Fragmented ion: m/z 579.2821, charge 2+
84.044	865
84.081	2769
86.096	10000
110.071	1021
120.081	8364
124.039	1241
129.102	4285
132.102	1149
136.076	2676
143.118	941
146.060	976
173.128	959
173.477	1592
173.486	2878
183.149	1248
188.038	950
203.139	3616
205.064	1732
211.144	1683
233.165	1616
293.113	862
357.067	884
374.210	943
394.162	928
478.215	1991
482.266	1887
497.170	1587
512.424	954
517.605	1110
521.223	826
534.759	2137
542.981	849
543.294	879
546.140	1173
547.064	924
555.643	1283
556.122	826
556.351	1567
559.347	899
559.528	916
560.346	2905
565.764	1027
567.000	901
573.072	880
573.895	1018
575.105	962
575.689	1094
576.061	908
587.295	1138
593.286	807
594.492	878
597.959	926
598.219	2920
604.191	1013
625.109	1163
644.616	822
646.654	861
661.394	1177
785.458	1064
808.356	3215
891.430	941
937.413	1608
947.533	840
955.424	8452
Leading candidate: GM[Oxidation]YETPLFLA
Reliability: very high
Other candidates: none close
Elemental formula: C54H80N10O16S; Error: +1.9 ppm; Order taken from the database: G1-M2, Y3-E4, P6-L7, L9-A10
Peak annotations:
203.139	y2 +LA
560.346	y5 +PLF
661.394	y6 +T
205.064	b2 +GM[Oxidation]
497.170	b4 +YE
598.219	b5 +T
808.356	b7 +PL
955.424	b8 +F
891.430	b8-CH4SO
937.413	b8-H2O
183.149	int(PL-CO)
211.144	int(PL)
293.113	int(YE)
394.162	int(YET)
84.044	E-H2O immonium
86.096	L/I immonium
120.081	F immonium
136.076	Y immonium

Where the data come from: Biological source: Homo sapiens. Undigested sample; no protease applied. Fragmentation by HCD; spectra measured on Orbitrap Fusion.